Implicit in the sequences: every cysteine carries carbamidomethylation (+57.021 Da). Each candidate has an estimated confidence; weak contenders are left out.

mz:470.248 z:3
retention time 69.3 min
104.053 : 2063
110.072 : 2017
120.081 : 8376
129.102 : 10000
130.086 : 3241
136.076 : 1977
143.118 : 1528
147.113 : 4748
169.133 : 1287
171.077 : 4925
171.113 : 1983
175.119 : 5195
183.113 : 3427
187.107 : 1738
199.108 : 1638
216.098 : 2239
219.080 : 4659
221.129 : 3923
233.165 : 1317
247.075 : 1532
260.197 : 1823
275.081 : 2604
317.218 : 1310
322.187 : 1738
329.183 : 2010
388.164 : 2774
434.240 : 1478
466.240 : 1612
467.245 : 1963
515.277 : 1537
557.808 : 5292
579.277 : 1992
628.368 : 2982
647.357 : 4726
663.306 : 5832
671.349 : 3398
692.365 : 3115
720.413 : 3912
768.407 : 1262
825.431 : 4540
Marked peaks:
* 120.081 = F immonium
* 129.102 = y1-H2O
* 130.086 = y1-NH3
* 147.113 = y1
* 260.197 = y2
* 388.164 = int(NCL)
* 434.240 = b4
* 647.357 = y5
* 663.306 = b6
Plausible peptides:
1. KGTFNDVNCLIK, probability 90%
Monoisotopic mass: 1407.7180 Da
Source protein: C-type lectin domain-containing protein (DPMN_163140, A0A9D4EW71)
Measured neutral mass: 1407.722 Da

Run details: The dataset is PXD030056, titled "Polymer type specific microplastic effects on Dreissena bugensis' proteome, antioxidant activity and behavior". Source organism: Dreissena rostriformis bugensis. Recorded for this sample: material: digestive gland. Protease for the digest: trypsin. Measurements were performed with Q Exactive HF-X as the instrument.